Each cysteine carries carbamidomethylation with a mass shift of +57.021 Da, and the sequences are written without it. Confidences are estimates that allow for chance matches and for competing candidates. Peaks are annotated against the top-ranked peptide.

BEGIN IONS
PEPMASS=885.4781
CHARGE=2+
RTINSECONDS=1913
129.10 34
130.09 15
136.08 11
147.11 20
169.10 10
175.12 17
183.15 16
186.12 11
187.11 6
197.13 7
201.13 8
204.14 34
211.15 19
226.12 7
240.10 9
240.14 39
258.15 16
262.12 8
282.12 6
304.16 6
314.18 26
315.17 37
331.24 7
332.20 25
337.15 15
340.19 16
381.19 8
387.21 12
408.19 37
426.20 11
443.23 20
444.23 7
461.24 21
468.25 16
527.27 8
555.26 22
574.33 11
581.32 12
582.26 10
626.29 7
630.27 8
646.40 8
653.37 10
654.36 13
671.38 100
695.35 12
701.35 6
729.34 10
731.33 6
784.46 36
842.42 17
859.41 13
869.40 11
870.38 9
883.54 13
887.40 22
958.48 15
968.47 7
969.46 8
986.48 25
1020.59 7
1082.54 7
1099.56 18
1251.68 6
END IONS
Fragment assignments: y1 = 147.11; y2 = 204.14; y3 = 332.20; y4 = 461.24; y5 = 574.33; y6 = 671.38; y7 = 784.46; y8 = 883.54; y9 = 1020.59; y12 = 1251.68; b3 = 258.15; b9 = 887.40; b10 = 986.48; b11 = 1099.56; y1-H2O = 129.10; y1-NH3 = 130.09; y2-H2O = 186.12; y2-NH3 = 187.11; y3-H2O = 314.18; y3-NH3 = 315.17; y4-H2O = 443.23; y6-H2O = 653.37; y6-NH3 = 654.36; b3-H2O = 240.14; b4-H2O = 387.21; b9-H2O = 869.40; b9-NH3 = 870.38; b10-H2O = 968.47; b10-NH3 = 969.46; b11-NH3 = 1082.54; a9 = 859.41; a10 = 958.48; int. LP-CO = 183.15; int. SI = 201.13; int. LP = 211.15; int. FN = 262.12; int. PLE = 340.19; int. PLEQ = 468.25
Ranked matches:
  GSIFNSGSHVLPLEQGK | very strong, 99%
Modified residues: none; Chemical formula: C78H124N22O25; Mass error: +17.4 ppm; Share of listed intensity explained: 72%; Order not fixed by the main ion series: G1-I3, F4-N5, S6-S8

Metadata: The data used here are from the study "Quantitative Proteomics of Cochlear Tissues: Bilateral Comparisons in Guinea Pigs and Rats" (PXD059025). Organisms in this study: Rattus norvegicus and Cavia porcellus. The sample: run type: fraction series; material: cochlea (whole tissue); health: healthy; extract: SDS-PAGE in-gel trypsin digest; fraction: gel slice 2. Digested with trypsin. Instrument: Q Exactive (fragmentation by HCD).